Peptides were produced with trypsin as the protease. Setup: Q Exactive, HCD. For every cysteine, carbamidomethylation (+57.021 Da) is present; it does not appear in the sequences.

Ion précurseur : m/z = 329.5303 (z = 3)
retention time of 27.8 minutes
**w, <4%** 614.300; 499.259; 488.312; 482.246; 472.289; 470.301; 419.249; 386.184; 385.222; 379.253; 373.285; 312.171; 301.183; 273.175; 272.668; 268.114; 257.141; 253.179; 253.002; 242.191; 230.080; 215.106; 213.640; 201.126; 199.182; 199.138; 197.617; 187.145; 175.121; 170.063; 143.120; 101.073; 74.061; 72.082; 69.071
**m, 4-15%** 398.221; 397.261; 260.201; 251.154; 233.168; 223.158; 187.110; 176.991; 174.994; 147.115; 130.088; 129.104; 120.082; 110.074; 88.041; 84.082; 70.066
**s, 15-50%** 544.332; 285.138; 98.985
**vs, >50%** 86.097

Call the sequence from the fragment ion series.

The precursor's neutral mass is 985.569 Da, given m/z 329.5303 and charge 3+.

Stepping through the y ions from the C-terminus, beginning from water plus a proton (19.018):
y1 147.115: +128.097 = K
y2 260.201: +113.086 = L/I
y3 373.285: +113.084 = L/I
y4 488.312: +115.027 = D
MH+ minus the last y ion: 498.26 = an open gap

Reading from the N-terminal end, the b series starts at a proton (1.007):
b2 230.080: +229.073 = a mass that would fit D + N
b3 386.184: +156.104 = R
b4 499.259: +113.075 = L/I
b5 614.300: +115.041 = D
Last b ion to whole peptide (MH+, less water): 354.27 = an open gap

The steps fix [229.073]RLDLLK, where a mass stands for residues that they leave open. L = Leu or Ile.

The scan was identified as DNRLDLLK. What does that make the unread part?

DN accounts for the 229.073 gap (calc. 229.070).
The whole peptide comes to 985.556 Da, against 985.569 measured.

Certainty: firm, 99%
What each peak is:
* 86.10 = Imm-L/I
* 147.12 = y1+
* 260.20 = y2+
* 129.10 = y1-H2O+
* 88.04 = a1+
* 84.08 = Imm-K-NH3
* 130.09 = y1-NH3+
* 386.18 = b3+
* 379.25 = y6++
* 488.31 = y4+
* 614.30 = b5+
* 187.15 = y3++
* 74.06 = y1++
* 373.29 = y3+
* 499.26 = b4+
* 482.25 = b4-NH3+
* 230.08 = b2+
* 385.22 = int(RLD)
* 242.19 = y2-H2O+
* 470.30 = y4-H2O+